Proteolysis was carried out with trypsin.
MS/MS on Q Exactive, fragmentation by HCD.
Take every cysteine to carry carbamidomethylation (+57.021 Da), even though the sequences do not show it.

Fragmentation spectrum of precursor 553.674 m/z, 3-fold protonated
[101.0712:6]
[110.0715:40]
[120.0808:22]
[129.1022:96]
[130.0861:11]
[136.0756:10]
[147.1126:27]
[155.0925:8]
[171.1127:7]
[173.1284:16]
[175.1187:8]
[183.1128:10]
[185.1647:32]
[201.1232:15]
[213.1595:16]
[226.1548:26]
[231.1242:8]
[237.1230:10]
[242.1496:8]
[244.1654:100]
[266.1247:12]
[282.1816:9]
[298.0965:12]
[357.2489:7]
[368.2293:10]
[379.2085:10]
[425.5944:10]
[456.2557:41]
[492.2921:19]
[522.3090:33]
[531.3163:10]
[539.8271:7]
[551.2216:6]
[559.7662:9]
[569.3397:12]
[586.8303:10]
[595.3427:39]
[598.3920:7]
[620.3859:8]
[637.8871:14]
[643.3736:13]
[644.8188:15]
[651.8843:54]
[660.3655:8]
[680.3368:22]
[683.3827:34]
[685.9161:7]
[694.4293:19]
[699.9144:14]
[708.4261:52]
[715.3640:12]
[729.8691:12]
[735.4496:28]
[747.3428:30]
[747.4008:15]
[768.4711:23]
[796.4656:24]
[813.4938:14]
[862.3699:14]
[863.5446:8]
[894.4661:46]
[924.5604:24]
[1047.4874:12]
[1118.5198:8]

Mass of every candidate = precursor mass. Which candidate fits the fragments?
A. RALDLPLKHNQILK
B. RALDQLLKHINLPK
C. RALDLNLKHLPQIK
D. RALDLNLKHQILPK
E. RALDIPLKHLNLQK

D

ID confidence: 99%
Peaks accounted for: {"101.0712": "Imm-Q", "110.0715": "Imm-H", "129.1022": "y1-H2O+", "130.0861": "y1-NH3+", "147.1126": "y1+", "226.1548": "y2-H2O+", "242.1496": "int(QI)", "244.1654": "y2+", "266.1247": "int(HQ)", "357.2489": "y3+", "368.2293": "y6++", "379.2085": "int(HQI)", "456.2557": "b4+", "492.2921": "int(HQIL)", "522.3090": "b9-H2O++", "531.3163": "b9++", "569.3397": "b5+", "586.8303": "b10-NH3++", "595.3427": "b10++", "598.3920": "y5+", "643.3736": "b11-NH3++", "651.8843": "b11++", "683.3827": "b6+", "699.9144": "b12-NH3++", "708.4261": "b12++", "735.4496": "y6+", "768.4711": "a7+", "796.4656": "b7+", "863.5446": "y7+", "924.5604": "b8+"}